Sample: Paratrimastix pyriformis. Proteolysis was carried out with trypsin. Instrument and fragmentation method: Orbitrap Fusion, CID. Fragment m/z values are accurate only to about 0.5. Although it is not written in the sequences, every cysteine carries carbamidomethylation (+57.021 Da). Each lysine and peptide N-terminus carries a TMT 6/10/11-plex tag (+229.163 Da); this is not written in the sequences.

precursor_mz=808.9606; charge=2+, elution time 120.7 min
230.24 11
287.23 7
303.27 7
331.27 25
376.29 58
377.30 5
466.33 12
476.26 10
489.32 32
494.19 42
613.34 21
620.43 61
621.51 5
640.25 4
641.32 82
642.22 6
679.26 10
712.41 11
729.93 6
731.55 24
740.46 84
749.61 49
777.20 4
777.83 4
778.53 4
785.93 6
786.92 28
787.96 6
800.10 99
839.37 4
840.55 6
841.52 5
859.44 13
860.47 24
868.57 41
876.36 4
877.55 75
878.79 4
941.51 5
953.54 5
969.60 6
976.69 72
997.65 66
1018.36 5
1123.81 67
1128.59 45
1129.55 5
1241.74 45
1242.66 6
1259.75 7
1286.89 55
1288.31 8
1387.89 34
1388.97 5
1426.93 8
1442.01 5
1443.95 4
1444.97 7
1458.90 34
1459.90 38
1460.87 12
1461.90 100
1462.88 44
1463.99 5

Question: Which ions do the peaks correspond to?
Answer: y1 (376.29), y2 (489.32), y3 (620.43), y4 (749.61), y5 (877.55), y6 (976.69), y7 (1123.81), y8 (1286.89), b1 (331.27), b2 (494.19), b3 (641.32), b4 (740.46), b5 (868.57), b6 (997.65), b7 (1128.59), b8 (1241.74), y4-H2O (731.55), y5-H2O (859.44), y5-NH3 (860.47), b2-H2O (476.26), a1 (303.27), a2 (466.33), a3 (613.34), a4 (712.41), a5 (840.55), a6 (969.60), prec-H2O^2+ (800.10), y1 13C (377.30), y3 13C (621.51), b3 13C (642.22), b7 13C (1129.55), b8 13C (1242.66)

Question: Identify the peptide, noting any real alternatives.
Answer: TYFVQEMLK [99%]

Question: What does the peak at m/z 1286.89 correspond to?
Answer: Identity of m/z 1286.89: y8 - the last 8 residues (YFVQEMLK), charge 1+.

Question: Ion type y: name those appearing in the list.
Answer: y1, y2, y3, y4, y5, y6, y7 and y8.

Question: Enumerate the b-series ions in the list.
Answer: b1, b2, b3, b4, b5, b6, b7 and b8.